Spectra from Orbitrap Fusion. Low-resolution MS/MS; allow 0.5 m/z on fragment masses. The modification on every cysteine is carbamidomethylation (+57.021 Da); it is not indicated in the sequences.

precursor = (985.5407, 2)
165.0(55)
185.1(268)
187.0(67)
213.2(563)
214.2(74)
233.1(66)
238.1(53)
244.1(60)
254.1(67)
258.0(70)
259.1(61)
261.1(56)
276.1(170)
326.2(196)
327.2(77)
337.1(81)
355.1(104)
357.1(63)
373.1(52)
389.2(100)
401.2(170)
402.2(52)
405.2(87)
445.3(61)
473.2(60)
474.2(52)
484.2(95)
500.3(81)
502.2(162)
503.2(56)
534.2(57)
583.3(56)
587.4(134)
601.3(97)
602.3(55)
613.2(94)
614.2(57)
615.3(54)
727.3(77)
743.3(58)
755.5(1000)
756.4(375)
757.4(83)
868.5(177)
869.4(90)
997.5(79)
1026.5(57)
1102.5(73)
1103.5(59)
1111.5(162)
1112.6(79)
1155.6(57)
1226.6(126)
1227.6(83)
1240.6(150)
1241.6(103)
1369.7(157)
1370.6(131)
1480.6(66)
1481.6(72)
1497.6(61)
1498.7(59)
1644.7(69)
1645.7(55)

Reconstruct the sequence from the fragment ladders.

In neutral form, the 2+ precursor at m/z 985.5407 has a mass of 1969.067 Da.

y ions read from the C-terminal end; the starting point is water plus a proton (19.018):
y? 254.1: +235.1 = unidentified residues
y? 401.2: +147.1 = F
y? 500.3: +99.1 = V
y? 587.4: +87.1 = S
y? 755.5: +168.1 = maybe A + P; order not shown
y? 868.5: +113.0 = L/I
y? 997.5: +129.0 = E
y? 1111.5: +114.0 = N
y? 1240.6: +129.1 = E
y? 1369.7: +129.1 = E
y? 1497.6: +127.9 = K/Q
y? 1644.7: +147.1 = F
Whole peptide (MH+) minus the last y ion: 325.4 = unidentified residues

b ladder (N-terminus first), start = proton (1.007):
b2 213.2: +212.2 = maybe D + P, or L/I + V; order not shown
b3 326.2: +113.0 = L/I
b4 473.2: +147.0 = F
b5 601.3: +128.1 = K/Q
b? 1102.5: +501.2 = unidentified residues

Partial sequence: [gap 212.2]LF(K/Q)EENEL[gap 168.1]SVF[gap 235.1]. L stands for leucine or isoleucine, which have the same mass.

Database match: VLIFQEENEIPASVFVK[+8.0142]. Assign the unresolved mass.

VL weighs 212.152, for the gap of 212.2.
PA weighs 168.090, for the gap of 168.1.
VK[+8.0142] weighs 235.178, for the gap of 235.1.
Its calculated mass is 1969.065 Da, and the precursor gives 1969.067.

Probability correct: 99%
Fragment matches:
- y2, 254.1
- y3, 401.2
- y4, 500.3
- y5, 587.4
- y7, 755.5
- y8, 868.5
- y9, 997.5
- y10, 1111.5
- y11, 1240.6
- y12, 1369.7
- y13, 1497.6
- y14, 1644.7
- b2, 213.2
- b3, 326.2
- b4, 473.2
- b5, 601.3
- b9, 1102.5
- y13-17, 1480.6
- b5-18, 583.3
- a2, 185.1
- a4, 445.3
- y3 iso1, 402.2
- y7 iso1, 756.4
- y8 iso1, 869.4
- b9 iso1, 1103.5
- y10 iso1, 1112.6
- y11 iso1, 1241.6
- y12 iso1, 1370.6
- y13-17 iso1, 1481.6
- y13 iso1, 1498.7
- y14 iso1, 1645.7